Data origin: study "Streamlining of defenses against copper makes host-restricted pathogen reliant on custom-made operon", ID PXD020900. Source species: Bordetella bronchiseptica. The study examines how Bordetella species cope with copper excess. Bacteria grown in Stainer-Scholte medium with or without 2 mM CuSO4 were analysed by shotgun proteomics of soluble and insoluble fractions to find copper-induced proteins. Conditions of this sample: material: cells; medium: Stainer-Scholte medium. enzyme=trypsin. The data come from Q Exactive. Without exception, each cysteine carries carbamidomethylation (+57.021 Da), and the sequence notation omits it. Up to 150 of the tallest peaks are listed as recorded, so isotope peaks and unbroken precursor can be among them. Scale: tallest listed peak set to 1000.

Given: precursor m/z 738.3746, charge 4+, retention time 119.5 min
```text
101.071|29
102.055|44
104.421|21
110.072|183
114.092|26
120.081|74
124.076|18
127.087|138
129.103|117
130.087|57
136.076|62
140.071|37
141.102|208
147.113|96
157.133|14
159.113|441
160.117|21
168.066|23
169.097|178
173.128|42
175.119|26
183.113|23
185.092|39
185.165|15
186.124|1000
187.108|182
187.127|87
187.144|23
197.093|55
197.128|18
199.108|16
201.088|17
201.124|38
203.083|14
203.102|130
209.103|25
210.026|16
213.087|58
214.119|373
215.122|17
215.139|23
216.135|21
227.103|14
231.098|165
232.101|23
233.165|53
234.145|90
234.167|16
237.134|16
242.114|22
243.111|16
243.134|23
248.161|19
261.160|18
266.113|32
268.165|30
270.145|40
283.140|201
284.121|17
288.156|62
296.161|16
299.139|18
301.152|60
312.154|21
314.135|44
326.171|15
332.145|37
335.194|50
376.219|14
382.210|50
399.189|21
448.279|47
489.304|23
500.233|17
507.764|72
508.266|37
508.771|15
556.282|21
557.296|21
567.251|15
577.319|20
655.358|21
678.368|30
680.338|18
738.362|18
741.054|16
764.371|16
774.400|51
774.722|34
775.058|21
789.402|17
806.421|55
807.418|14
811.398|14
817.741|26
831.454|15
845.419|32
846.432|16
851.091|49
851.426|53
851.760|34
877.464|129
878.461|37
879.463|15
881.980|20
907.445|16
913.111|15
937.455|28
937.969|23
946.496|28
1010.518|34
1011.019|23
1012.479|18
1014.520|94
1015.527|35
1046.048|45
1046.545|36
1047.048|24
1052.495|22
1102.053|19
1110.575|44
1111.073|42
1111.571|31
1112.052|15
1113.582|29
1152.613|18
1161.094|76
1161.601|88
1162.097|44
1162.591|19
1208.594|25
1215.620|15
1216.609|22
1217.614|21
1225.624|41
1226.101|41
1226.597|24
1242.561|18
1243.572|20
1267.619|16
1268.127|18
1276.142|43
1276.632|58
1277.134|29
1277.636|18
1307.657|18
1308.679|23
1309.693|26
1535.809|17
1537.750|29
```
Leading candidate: NVSVTETEAEQARPEPVVHAQTELTSK
P(correct): 0.99
PTMs: none; Monoisotopic mass: 2949.4680 Da; Mass error: +0.5 ppm; Explained intensity: 76%; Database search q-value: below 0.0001; Source protein: Translation initiation factor IF-2 (infB, Q7WHG2); Position in protein: 210-236; Observed mass: 2949.469 Da; Stretches of unproven order: N1-V2, E10-Q11, A12-R13, P14-E15, P16-V17
Ion assignments: 186.12 = a2, 159.11 = internal-VS-CO, 214.12 = b2, 283.14 = b3-H2O, 110.07 = immonium H, 187.11 = internal-VS, 169.10 = internal-VS-H2O, 231.10 = internal-TE, 203.10 = internal-TE-CO, 877.46 = y8, 129.10 = y1-H2O, 147.11 = y1, 1014.52 = y9, 234.15 = y2, 1161.60 = y21++ 13C, 187.13 = a2 13C, 1161.09 = y21++, 507.76 = y9++, 288.16 = internal-SVT, 301.15 = b3, 213.09 = internal-TE-H2O, 130.09 = y1-NH3, 197.09 = b2-NH3, 806.42 = y7, 851.43 = y23+++ 13C, 774.40 = y21+++, 382.21 = b4-H2O, 335.19 = y3, 851.09 = y23+++, 448.28 = y4, 1046.05 = y19++, 102.06 = immonium E, 314.14 = internal-TET-H2O, 1110.58 = y20++, 1162.10 = y21++ 13C2, 1276.14 = y23++, 173.13 = internal-VT-CO, 1111.07 = y20++ 13C, 1225.62 = y22++, 270.15 = internal-SVT-H2O, 201.12 = internal-VT, 332.15 = internal-TET, 878.46 = y8 13C, 508.27 = y9++ 13C, 1046.55 = y19++ 13C, 1015.53 = y9 13C, 851.76 = y23+++ 13C2, 1010.52 = y18++, 1111.57 = y20++ 13C2, 678.37 = y6, 1113.58 = y10, 101.07 = immonium Q, 1309.69 = y12, 209.10 = internal-HA, 1047.05 = y19++ 13C2, 243.13 = internal-EL, 183.11 = internal-VT-H2O, 187.14 = internal-LT-CO, 232.10 = internal-TE 13C, 1011.02 = y18++ 13C, 215.14 = internal-LT, 1216.61 = y22-H2O++, 655.36 = y12++, 216.14 = y2-H2O, 160.12 = internal-VS-CO 13C, 557.30 = y10++, 1243.57 = b23-NH3++, 881.98 = y16++, 577.32 = y5, 1162.59 = y21++ 13C3, 1102.05 = y20-NH3++, 1242.56 = b12-NH3, 197.13 = internal-PV, 789.40 = y7-NH3, 201.09 = internal-EA, 1535.81 = y14, 215.12 = b2 13C, 284.12 = b3-NH3, 199.11 = internal-PE-CO, 237.13 = internal-VH, 508.77 = y9++ 13C2, 913.11 = y25+++, 326.17 = internal-EPV, 879.46 = y8 13C2, 227.10 = internal-PE, 807.42 = y7 13C